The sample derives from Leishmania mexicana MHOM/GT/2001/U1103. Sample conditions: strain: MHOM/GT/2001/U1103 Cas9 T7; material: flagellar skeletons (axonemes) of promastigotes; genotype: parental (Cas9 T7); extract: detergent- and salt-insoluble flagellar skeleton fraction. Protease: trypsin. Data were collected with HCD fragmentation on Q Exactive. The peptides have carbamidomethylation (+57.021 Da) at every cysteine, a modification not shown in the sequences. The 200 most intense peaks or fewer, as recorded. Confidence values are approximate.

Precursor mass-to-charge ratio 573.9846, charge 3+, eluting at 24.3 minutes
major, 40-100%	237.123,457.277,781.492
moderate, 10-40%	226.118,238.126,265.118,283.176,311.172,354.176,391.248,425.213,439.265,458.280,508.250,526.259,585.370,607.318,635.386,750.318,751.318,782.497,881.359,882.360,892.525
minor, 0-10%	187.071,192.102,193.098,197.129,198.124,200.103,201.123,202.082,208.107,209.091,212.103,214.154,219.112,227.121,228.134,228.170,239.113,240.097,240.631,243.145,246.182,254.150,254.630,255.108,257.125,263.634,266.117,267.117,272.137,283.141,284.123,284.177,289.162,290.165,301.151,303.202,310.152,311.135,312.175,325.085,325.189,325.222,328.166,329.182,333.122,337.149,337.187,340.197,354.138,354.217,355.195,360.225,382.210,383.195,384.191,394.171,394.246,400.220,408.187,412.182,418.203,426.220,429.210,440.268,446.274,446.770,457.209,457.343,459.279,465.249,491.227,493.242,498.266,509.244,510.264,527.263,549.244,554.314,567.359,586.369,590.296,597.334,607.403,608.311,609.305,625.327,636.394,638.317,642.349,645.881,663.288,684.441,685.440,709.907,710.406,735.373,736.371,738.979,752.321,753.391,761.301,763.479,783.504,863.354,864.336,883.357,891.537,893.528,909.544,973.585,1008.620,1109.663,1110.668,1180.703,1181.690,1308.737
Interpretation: DAPQQATVQPVKPGGVK, almost certain, 99%
Chemical formula: C75H126N22O24; Precursor mass error: +0.3 ppm; Intensity explained: 50%; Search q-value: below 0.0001; Protein: Dynein heavy chain, cytoplasmic (LMXM_25_0980, E9AXH6); Protein positions: 4635-4651; Taxon: Leishmania mexicana; Neutral mass: 1718.932 Da
Peak assignments:
187.07	b2
212.10	internal PGG
228.17	y2-H2O
246.18	y2
266.12	b3-H2O
283.14	internal QAT-H2O
283.18	internal KPG
284.12	b3
284.18	internal KPG 13C
301.15	internal QAT
303.20	y3
311.17	internal PGGV
312.18	internal PGGV 13C
325.19	internal VQP
325.22	internal PVK
329.18	internal TVQ
340.20	internal KPGG
354.18	internal PQQ
360.23	y4
391.25	y8^2
394.17	b4-H2O
400.22	internal QATV
412.18	b4
425.21	internal APQQ
426.22	internal APQQ 13C
429.21	internal QQAT
446.77	y9-NH3^2
457.28	y5
458.28	y5 13C
526.26	internal PQQAT
527.26	internal PQQAT 13C
585.37	y6
586.37	y6 13C
625.33	internal PQQATV
645.88	y13-H2O^2
684.44	y7
685.44	y7 13C
709.91	y14-H2O^2
710.41	y14-H2O^2 13C
781.49	y8
782.50	y8 13C
783.50	y8 13C2
892.53	y9-NH3
893.53	y9-NH3 13C
909.54	y9
1008.62	y10
1109.66	y11
1110.67	y11 13C
1180.70	y12
Probable second peptide in the scan: TYMSNMENR [z=2] - b2 265.12, y2 289.16, y3 418.20, y4 549.24, y5 663.29, y6 750.32, y7 881.36